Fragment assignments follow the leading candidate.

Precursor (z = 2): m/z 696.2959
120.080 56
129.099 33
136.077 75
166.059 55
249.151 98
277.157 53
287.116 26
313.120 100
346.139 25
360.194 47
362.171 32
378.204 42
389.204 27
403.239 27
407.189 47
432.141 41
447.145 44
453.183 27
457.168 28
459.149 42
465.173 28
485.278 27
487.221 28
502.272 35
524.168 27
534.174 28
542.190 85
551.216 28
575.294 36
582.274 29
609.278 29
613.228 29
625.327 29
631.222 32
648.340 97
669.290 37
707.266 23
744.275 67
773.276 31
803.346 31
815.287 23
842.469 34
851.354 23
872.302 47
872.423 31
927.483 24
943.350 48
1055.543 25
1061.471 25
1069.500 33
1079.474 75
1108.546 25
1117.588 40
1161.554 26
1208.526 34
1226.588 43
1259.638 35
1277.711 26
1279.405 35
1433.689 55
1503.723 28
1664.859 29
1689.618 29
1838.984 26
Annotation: 313.120 [y2], 648.340 [b7], 542.190 [y4], 136.077 [Y immonium], 1079.474 [b11], 744.275 [y6], 120.080 [F immonium], 166.059 [y1], 277.157 [b2], 943.350 [y9], 872.302 [y8], 360.194 [b3-H2O], 407.189 [int. YTAA], 378.204 [b3], 432.141 [int. SDND], 502.272 [b5-H2O], 1208.526 [b12-H2O], 524.168 [y4-H2O], 1061.471 [b11-H2O], 815.287 [y7]
First choice: IYTAAGASDNDFM[+15.9949]
Confidence: confident
Formula: C59H86N14O23S; Theoretical neutral mass: 1390.5711 Da; Mass error: +4.4 ppm; Matched intensity: 43%; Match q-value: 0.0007; Protein: Endosome/lysosome-associated apoptosis and autophagy regulator 1 (ELAPOR1, Q6UXG2); Position in protein: 458-470; Order not fixed by the main ion series: I1-Y2, S8-D9, N10-D11

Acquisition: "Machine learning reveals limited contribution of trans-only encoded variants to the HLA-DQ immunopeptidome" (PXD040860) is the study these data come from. Source organism: Homo sapiens. HLA-DQ affinity purification with SPVL3 antibody from cell pellets, acid elution, offline C18 RP-HPLC fractionation at pH 2 (2-min fractions), with iRT peptides added; nanoLC C18 gradient, TripleTOF 5600, positive mode IDA with CID. Data were acquired on peptides that had not been treated with a protease. These spectra were measured on TripleTOF 5600.